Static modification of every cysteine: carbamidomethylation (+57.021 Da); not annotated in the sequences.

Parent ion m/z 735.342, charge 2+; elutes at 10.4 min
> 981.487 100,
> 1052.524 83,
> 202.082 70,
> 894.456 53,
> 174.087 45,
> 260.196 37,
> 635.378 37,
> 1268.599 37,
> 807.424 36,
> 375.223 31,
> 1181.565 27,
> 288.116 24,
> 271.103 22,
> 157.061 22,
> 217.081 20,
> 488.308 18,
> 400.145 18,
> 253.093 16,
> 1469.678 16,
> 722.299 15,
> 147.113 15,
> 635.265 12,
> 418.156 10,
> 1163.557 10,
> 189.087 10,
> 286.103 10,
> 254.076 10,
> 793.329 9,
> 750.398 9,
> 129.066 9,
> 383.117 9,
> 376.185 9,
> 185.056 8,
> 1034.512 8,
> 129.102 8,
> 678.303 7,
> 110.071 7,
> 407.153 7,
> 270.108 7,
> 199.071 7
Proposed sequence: NSSEASSGDFLDLK
Assignment confidence: 0.99
Chemical formula: C61H96N16O26 | Theoretical neutral mass: 1468.6682 Da | Share of listed intensity explained: 83% | Cleavages seen: 12 of 13 | Stretches of unproven order: N1-S2
Explained peaks: 129.10 y1-H2O; 147.11 y1; 174.09 a2; 185.06 b2-NH3; 189.09 internal SE-CO; 199.07 internal SE-H2O; 202.08 b2; 217.08 internal SE; 260.20 y2; 271.10 b3-H2O; 375.22 y3; 376.19 internal DFL; 400.15 b4-H2O; 407.15 internal SGDF; 418.16 b4; 488.31 y4; 635.38 y5; 750.40 y6; 807.42 y7; 894.46 y8; 981.49 y9; 1034.51 y10-H2O; 1052.52 y10; 1163.56 y11-H2O; 1181.57 y11; 1268.60 y12; 1469.68 precursor

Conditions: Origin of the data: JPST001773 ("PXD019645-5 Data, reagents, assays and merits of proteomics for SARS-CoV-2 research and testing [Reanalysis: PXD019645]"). Digestion enzyme: trypsin. Instrument used: Orbitrap Fusion Lumos.